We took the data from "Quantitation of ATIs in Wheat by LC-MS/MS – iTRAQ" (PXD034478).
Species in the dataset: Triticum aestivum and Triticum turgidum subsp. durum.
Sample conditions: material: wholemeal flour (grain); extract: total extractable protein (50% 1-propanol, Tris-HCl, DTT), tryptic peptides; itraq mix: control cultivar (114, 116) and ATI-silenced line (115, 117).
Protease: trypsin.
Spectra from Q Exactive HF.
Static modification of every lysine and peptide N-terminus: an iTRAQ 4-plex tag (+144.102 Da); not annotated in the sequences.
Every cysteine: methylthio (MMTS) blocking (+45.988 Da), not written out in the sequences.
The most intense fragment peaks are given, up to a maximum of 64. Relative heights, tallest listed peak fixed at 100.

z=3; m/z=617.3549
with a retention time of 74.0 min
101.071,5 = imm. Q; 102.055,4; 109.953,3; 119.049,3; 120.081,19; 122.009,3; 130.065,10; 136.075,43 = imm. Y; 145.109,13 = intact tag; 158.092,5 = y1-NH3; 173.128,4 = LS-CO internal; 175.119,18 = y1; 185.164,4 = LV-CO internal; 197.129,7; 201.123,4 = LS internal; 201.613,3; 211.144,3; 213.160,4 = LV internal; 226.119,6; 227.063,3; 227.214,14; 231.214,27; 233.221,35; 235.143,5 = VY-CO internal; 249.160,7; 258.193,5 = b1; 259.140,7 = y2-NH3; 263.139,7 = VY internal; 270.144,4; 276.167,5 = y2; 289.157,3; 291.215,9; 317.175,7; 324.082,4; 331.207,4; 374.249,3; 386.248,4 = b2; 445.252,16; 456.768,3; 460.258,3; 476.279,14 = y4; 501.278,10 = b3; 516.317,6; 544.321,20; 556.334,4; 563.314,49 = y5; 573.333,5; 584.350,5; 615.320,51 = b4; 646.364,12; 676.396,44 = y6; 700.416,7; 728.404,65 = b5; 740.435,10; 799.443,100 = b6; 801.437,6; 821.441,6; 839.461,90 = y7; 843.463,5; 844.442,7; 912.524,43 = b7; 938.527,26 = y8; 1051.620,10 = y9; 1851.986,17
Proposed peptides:
1. IQDNLALVYLSSITR (prob. 0.99)
PTMs: only the fixed ones | Elemental formula: C80[13C]3H140N21[15N]O25 | Theoretical neutral mass: 1849.0431 Da | Precursor mass error: -0.1 ppm | Explained intensity: 67% | Cleavages seen: 13 of 14 | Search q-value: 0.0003 | Measured neutral mass: 1849.043 Da | Order taken from the database: S12-I13